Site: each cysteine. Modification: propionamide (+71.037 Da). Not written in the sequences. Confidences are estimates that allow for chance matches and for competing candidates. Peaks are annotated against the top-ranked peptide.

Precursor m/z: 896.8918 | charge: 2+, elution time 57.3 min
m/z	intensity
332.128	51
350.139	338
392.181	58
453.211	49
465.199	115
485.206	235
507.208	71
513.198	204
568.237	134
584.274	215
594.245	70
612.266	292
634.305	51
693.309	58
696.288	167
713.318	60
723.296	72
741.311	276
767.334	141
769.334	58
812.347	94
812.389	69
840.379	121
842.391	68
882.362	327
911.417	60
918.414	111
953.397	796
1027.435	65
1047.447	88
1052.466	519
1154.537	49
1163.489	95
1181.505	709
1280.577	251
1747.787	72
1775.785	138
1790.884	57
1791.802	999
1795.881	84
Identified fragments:
332.128	b3-H2O
350.139	b3
392.181	int(YVE)
453.211	y3
465.199	int(SDYV)
485.206	a4
507.208	int(DYVE)
513.198	b4
568.237	y4
584.274	a5
612.266	b5
713.318	y12-H2O^2
723.296	b6-H2O
741.311	b6
767.334	y6
812.389	a7
840.379	b7
882.362	y7
911.417	b8
953.397	y8
1052.466	y9
1163.489	y10-H2O
1181.505	y10
1280.577	y11
Possible sequences:
1. FSDYVEVADAQDYDR [99%]
Calculated mass: 1791.7588 Da | Backbone bonds with an ion: 9 of 14 | Protein's organism: Homo sapiens | Precursor neutral mass: 1791.769 Da | Order not fixed by the main ion series: F1-D3, A10-Q11, Y13-R15

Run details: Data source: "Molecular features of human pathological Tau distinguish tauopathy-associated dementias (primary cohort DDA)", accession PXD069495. Sample: Homo sapiens. Conditions of this sample: material: cerebral cortex; clinical group: chronic traumatic encephalopathy; extract: sarkosyl-insoluble fraction. The protease here was trypsin. These spectra were measured on timsTOF Pro.